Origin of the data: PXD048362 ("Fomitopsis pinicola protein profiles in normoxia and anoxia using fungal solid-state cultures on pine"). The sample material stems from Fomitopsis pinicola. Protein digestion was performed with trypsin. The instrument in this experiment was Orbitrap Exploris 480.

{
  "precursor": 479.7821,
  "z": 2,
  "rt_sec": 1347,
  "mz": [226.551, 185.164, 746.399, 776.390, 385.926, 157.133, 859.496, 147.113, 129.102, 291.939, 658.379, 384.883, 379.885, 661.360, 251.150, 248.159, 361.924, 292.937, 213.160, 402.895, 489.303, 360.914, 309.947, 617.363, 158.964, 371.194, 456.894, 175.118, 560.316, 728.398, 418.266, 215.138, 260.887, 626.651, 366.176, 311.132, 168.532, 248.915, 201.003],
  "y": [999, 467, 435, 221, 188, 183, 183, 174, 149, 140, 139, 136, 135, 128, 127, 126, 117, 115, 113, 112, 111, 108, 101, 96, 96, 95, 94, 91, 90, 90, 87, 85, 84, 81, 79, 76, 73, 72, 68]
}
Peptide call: VLEQAGITK [99%]
Precursor mass error: +0.2 ppm
Explained intensity: 35%
Bond coverage: 7 of 8
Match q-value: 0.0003
Protein match: 3-ketoacyl-CoA thiolase (FOMPIDRAFT_1059682, S8FTH8)
Order taken from the database: G6-I7
Fragment ions: 147.113 -> y1; 248.159 -> y2; 418.266 -> y4; 489.303 -> y5; 617.363 -> y6; 746.399 -> y7; 859.496 -> y8; 213.160 -> b2; 129.102 -> y1-H2O; 728.398 -> y7-H2O; 185.164 -> a2; 371.194 -> internal-LEQ